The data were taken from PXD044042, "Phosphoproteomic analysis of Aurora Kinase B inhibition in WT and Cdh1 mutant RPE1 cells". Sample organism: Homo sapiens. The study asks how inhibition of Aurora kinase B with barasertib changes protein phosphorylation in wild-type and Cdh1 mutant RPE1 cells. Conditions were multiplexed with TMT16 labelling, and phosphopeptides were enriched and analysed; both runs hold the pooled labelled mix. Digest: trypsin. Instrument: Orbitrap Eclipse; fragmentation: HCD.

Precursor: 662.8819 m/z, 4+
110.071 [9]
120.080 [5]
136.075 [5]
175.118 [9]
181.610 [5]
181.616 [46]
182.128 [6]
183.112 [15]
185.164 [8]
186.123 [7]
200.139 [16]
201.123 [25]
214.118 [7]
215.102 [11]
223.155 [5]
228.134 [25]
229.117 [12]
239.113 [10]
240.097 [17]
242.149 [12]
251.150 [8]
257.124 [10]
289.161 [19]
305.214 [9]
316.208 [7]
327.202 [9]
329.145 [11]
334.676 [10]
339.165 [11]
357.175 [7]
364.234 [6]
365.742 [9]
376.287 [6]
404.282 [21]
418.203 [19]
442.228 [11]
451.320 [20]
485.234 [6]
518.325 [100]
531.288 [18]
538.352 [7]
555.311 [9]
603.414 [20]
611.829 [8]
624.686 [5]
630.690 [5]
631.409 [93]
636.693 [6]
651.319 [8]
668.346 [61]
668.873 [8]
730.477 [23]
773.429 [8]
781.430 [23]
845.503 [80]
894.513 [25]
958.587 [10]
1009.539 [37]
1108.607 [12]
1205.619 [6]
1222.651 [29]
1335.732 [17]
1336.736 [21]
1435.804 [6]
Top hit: [TMTpro]-VNIVDLQQVINVDLIHIENR, probability 99%
Calculated monoisotopic mass: 2647.4982 Da
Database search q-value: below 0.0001
Organism: Homo sapiens
Residues whose order the peaks leave open: Q7-V9
Peak assignments: b2 = 518.325; b3 = 631.409; b5 = 845.503; y5 = 668.346; y8 = 1009.539; y10 = 1222.651; y7 = 894.513; int DL-CO = 201.123; int NI = 228.134; y6 = 781.430; b4 = 730.477; y11 13C = 1336.736; b1 = 404.282; a3 = 603.414; y2 = 289.161; y3 = 418.203; y4 = 531.288; y11 = 1335.732; int NI-CO = 200.139; int DL = 229.117; y9 = 1108.607; int LQ = 242.149; int NIVD = 442.228; int VD = 215.102; int NVD = 329.145; y5++ = 334.676; int QQ = 257.124; b6 = 958.587; cleaved tag = 305.214; imm(H) = 110.071; y1 = 175.118; int NIV = 327.202; y10++ = 611.829; int IH = 251.150; y5-NH3 = 651.319; int DLQ = 357.175; int NV-CO = 186.123; int NV = 214.118; a1 = 376.287; y10-NH3 = 1205.619; int LIH = 364.234; int DLQQ = 485.234; int IH-CO = 223.155